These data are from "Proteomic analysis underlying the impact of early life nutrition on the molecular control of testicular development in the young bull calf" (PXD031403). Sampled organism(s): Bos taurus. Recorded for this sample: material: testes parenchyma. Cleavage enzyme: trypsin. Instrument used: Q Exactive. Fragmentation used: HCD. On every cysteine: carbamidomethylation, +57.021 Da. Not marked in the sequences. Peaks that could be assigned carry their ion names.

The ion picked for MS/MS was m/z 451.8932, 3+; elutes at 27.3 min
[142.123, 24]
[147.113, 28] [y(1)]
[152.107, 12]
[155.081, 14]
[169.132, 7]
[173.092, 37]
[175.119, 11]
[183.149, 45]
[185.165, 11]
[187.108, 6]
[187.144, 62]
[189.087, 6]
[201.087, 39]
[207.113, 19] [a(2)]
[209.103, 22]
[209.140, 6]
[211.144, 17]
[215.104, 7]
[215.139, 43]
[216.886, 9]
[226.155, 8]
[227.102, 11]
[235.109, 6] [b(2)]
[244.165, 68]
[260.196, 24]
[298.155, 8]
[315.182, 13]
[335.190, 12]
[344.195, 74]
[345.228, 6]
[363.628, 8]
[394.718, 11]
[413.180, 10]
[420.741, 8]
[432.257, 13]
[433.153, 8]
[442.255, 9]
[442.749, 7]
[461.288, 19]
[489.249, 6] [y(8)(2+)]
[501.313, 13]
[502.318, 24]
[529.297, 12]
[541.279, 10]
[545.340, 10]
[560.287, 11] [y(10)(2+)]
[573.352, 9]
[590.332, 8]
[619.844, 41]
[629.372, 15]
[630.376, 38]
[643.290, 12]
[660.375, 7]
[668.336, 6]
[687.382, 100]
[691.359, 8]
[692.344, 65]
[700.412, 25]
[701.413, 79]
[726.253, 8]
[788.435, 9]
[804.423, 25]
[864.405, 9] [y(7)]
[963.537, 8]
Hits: {"AYAALTDEESRK": "good"}
Modifications: none
Chemical formula: C57H92N16O22
Calculated monoisotopic mass: 1352.6572 Da
Bonds covered: 4 of 11
From protein: Translocation protein SEC63 homolog (SEC63, A0AAA9TG38)
Location: 230-241